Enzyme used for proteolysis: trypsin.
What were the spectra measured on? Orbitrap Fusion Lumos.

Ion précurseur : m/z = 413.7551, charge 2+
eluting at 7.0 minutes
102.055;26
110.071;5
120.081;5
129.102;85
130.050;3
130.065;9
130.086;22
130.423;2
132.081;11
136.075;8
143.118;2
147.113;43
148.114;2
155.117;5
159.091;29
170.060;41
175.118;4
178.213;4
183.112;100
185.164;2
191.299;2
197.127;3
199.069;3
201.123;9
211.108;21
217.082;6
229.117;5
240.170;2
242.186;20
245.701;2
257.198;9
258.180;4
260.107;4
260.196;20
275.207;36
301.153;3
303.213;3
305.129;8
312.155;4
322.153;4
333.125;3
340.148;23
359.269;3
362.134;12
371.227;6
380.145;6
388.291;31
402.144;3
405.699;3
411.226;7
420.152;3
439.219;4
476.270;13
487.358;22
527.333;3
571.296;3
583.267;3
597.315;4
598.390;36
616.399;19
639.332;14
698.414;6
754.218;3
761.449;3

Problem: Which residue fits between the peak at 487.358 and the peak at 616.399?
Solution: The spacing comes out at 129.041. That corresponds to glutamate (E), residue mass 129.043.

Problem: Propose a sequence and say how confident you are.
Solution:
1. [-17.0265]-QVEVLKK [almost certain, 99%]

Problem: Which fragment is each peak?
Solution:
ion	m/z
a2	183.11
y1-H2O	129.10
y1	147.11
y2	275.21
y5-H2O	598.39
y3	388.29
immonium E	102.06
b3	340.15
y1-NH3	130.09
y4	487.36
b2	211.11
internal LK	242.19
y5	616.40
y2-H2O	257.20
internal VE-CO	201.12
a4	411.23
internal VE	229.12
a3	312.16
b4	439.22
y2-NH3	258.18

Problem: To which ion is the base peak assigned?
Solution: The peak at m/z 183.112 comes from a2, that is, the first 2 residues (QV), charge 1+, minus CO.

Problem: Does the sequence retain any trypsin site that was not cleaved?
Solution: Yes, 1; the enzyme did not cut after K6.

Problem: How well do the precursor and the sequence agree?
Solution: Against the calculated m/z of 413.7553, the error is -0.4 ppm.

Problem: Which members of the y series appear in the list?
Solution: y1, y2, y3, y4 and y5.